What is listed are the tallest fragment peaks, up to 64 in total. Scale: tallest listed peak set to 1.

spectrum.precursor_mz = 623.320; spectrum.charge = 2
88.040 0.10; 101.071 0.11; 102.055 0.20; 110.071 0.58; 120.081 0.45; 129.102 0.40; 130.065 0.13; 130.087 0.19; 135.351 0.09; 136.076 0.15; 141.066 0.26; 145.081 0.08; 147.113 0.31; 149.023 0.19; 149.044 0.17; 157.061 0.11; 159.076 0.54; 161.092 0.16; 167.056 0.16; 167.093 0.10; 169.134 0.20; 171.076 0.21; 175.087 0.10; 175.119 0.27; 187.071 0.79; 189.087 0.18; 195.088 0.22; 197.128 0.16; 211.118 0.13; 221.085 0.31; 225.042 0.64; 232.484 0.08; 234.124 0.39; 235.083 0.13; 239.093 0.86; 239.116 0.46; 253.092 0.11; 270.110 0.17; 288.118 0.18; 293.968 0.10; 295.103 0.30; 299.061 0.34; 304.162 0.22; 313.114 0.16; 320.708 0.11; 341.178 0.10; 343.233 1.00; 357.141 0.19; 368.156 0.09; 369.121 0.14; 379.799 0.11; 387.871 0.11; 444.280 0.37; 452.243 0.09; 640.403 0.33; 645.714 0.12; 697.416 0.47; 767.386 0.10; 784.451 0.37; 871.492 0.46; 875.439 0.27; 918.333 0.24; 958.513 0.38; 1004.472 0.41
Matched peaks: 147.113 [y1 +K] | 343.233 [y3 +PV] | 444.280 [y4 +T] | 640.403 [y6 +PV] | 320.708 [y6++] | 697.416 [y7 +G] | 784.451 [y8 +S] | 871.492 [y9 +S] | 958.513 [y10 +S] | 187.071 [b2 +GE] | 288.118 [b3 +T] | 129.102 [y1-H2O] | 130.087 [y1-NH3] | 270.110 [b3-H2O] | 357.141 [b4-H2O] | 159.076 [a2] | 102.055 [Imm-E]
Best hit: GETSSSGPVTPVK
Estimated probability: 0.99
Modified residues: none
Intensity explained: 39%
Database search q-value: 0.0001
From protein: Golgin A3 (GOLGA3, A0A8C0PBI3)
Protein's organism: Canis lupus
Neutral mass: 1244.625 Da

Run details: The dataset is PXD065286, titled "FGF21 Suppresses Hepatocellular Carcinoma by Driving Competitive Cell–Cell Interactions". The material is from Canis lupus familiaris. Experimental condition: strain: MDCK; material: cells; genotype: FLAG-tagged ASK1 stable expression with tetracycline-inducible Scrib shRNA; extract: biotin switch, anti-FLAG immunoprecipitation of ASK1, trypsin digest. Proteolysis: trypsin. Measured on Q Exactive.